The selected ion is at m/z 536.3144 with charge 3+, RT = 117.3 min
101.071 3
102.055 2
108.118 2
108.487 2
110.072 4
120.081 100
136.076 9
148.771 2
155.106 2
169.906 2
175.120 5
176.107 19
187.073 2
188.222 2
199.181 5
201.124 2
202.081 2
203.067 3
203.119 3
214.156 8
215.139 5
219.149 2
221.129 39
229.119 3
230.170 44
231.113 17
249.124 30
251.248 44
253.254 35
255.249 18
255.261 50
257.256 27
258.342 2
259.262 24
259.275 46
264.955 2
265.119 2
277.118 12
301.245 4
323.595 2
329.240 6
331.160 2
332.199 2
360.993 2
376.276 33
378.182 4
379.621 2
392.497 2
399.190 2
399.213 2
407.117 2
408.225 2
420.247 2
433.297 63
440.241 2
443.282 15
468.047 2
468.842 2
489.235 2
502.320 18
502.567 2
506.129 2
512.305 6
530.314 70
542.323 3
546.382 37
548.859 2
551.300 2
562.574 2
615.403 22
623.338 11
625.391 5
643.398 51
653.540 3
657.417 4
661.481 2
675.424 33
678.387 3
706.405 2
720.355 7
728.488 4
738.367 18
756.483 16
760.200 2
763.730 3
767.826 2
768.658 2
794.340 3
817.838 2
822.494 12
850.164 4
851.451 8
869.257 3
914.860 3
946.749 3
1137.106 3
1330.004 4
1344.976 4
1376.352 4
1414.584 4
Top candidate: [+229.1629]-VNSIILDSC[+57.0215]K[+229.1629]
Confidence: 0.99
Alternatives: none
Modifications: a TMT 6/10/11-plex tag on the N-terminus, carbamidomethylation on C9 and a TMT 6/10/11-plex tag on K10 | Elemental formula: C64[13C]8H125N15[15N]2O21S | Monoisotopic mass: 1605.9166 Da | Matched intensity: 30% | Bonds covered: 8 of 9 | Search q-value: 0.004 | Source protein: Adenylyl cyclase-associated protein (MGAL_10B040903, A0A8B6D2D4) | Location: 281-290 | Protein's organism: Mytilus galloprovincialis | Stretches of unproven order: S8-C9
Fragment assignments: 530.314 [b3] | 643.398 [b4] | 230.170 [intact tag] | 376.276 [y1] | 615.403 [a4] | 738.367 [y4] | 502.320 [a3] | 756.483 [b5] | 443.282 [b2] | 623.338 [y3] | 851.451 [y5] | 720.355 [y4-H2O] | 512.305 [b3-H2O] | 329.240 [b1] | 625.391 [b4-H2O] | 301.245 [a1] | 728.488 [a5]

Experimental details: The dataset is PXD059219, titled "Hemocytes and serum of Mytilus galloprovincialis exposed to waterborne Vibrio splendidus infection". The sample was prepared from Mytilus galloprovincialis. Conditions of this sample: run type: fraction series; material: hemocytes; tmt mix: 5 control and 5 Vibrio splendidus infected pools; fraction: high pH fraction 6. Proteolysis: trypsin. Analysis was carried out on LTQ Orbitrap Elite.